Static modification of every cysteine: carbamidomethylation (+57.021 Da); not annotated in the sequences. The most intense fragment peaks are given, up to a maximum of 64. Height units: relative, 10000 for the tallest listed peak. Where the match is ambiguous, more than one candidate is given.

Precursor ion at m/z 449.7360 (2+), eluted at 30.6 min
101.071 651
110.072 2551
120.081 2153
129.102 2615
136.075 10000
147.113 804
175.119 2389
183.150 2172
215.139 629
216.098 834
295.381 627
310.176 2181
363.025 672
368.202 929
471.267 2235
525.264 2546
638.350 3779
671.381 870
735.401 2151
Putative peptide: YPLSQYK (0.99)
Molecular formula: C43H63N9O12
Theoretical neutral mass: 897.4596 Da
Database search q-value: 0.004
Residues the ladder does not order: S4-Q5
Ions assigned:
101.07,imm(Q)
129.10,y1-H2O
136.08,imm(Y)
147.11,y1
216.10,internal SQ
310.18,y2
368.20,y6++
525.26,y4
638.35,y5
735.40,y6

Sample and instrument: Species: Homo sapiens. Sample conditions: treatment: Flag-p85α plasmid transfection; extract: anti-Flag immunoprecipitation, SDS-PAGE in-gel digest. Protease: trypsin. Fragment spectra were generated by HCD and measured on Q Exactive.